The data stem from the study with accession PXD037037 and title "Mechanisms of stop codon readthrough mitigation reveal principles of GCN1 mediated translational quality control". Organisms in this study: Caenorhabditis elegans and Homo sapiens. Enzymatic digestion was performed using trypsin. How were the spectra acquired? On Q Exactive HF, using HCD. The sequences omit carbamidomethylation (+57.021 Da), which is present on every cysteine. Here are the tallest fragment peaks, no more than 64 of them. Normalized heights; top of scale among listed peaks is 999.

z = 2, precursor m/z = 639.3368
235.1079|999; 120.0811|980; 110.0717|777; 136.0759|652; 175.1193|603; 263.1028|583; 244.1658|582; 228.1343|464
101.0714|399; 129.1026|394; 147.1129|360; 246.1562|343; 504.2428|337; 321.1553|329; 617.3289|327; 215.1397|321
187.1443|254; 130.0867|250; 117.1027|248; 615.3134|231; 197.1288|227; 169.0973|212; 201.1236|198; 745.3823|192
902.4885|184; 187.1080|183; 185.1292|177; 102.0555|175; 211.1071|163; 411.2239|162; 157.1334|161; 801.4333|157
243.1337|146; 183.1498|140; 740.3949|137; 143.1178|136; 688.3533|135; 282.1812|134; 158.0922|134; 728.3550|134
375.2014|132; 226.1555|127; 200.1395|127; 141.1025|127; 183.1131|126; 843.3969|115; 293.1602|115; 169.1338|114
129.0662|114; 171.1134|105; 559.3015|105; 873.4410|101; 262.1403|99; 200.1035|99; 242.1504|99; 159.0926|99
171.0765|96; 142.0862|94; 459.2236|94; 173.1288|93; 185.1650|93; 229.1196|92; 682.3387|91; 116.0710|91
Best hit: DFLTIESDLPK
Estimated confidence: 0.99
Mods: none
Precursor mass error: +3.1 ppm
Explained intensity: 34%
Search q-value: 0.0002
Protein match: PX domain-containing protein (snx-1, Q9GYJ9)
Residues: 209-219
Stretches of unproven order: D1-F2, S7-L9
Fragment annotation:
ion	m/z
imm E	102.0555
imm F	120.0811
y1-H2O	129.1026
y1-NH3	130.0867
y1	147.1129
y2-H2O	226.1555
a2	235.1079
y2	244.1658
b2	263.1028
b4-H2O	459.2236
y5	559.3015
y6	688.3533
y7	801.4333
y8	902.4885